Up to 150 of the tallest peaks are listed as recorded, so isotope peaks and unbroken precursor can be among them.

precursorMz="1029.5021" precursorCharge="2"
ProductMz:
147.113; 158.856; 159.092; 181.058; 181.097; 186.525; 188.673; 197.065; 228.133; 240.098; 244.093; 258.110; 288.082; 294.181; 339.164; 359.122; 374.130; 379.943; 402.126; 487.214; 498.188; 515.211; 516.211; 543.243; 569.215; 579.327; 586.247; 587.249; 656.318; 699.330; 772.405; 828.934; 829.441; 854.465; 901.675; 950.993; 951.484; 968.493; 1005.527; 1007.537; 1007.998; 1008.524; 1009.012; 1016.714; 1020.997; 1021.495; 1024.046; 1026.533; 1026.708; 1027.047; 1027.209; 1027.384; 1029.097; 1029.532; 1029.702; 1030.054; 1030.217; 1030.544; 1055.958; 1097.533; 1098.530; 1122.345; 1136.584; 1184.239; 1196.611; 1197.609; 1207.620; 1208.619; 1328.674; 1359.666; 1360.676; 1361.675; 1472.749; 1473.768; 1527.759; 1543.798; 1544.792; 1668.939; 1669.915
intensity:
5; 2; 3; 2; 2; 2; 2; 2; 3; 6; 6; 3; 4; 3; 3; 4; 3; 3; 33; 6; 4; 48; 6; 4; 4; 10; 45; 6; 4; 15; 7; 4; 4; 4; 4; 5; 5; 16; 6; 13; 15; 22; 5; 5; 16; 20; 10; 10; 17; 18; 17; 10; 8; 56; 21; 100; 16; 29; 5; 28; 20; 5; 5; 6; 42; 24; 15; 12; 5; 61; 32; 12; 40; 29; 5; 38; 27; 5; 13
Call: [Carbamyl]-DENLALYVENQFREFK
Conf.: 0.99
Other possibilities: none in contention
Modifications: carbamylation on the N-terminus
Chemical formula: C92H136N24O30
Calculated monoisotopic mass: 2056.9854 Da
Matched intensity: 52%
Protein: Transferrin receptor protein 1 (TFRC, P02786)
Location: 162-177
Protein's organism: Homo sapiens
Precursor neutral mass: 2056.990 Da
Annotated peaks: 147.113: y1, 228.133: int NL, 244.093: int EN, 288.082: b2, 294.181: y2, 374.130: a3, 402.126: b3, 487.214: a4, 498.188: b4-NH3, 515.211: b4, 516.211: b4 isotope, 569.215: b5-NH3, 579.327: y4, 586.247: b5, 587.249: b5 isotope, 699.330: b6, 772.405: y12^2+, 828.934: y13^2+, 829.441: y13^2+ isotope, 854.465: y6, 968.493: y7, 1020.997: prec-NH3^2+, 1021.495: prec-NH3^2+ isotope, 1097.533: y8, 1098.530: y8 isotope, 1196.611: y9, 1197.609: y9 isotope, 1359.666: y10, 1360.676: y10 isotope, 1361.675: y10 2nd isotope, 1472.749: y11, 1543.798: y12, 1544.792: y12 isotope

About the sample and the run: The sample was sourced from Homo sapiens. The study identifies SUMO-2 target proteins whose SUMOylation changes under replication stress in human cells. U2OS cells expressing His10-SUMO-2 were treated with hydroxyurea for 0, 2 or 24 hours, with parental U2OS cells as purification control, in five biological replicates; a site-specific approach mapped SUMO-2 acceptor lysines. Recorded for this sample: strain: U2OS; treatment: untreated; time: 0 h; extract: His10-SUMO-2 conjugate purification (denaturing). Digestion of the proteins employed trypsin. Peptides were fragmented with HCD.